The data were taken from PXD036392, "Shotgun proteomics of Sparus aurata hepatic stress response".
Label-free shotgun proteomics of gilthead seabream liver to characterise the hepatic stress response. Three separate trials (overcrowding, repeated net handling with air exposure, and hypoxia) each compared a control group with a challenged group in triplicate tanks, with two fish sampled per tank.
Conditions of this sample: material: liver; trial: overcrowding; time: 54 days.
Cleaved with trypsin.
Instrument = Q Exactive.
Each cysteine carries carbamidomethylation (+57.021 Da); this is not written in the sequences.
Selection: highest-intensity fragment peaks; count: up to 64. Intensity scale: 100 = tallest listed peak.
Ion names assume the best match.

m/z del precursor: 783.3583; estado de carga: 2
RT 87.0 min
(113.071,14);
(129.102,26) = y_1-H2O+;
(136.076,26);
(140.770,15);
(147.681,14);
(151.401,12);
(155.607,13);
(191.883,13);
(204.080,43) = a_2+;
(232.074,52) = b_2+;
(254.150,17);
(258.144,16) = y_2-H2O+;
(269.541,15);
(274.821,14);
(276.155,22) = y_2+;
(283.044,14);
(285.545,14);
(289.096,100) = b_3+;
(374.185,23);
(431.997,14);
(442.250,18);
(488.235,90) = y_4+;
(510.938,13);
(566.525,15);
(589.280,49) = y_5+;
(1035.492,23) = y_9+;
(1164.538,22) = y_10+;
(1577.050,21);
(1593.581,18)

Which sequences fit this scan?
#1 CAGIEFDAITPDEK - 0.99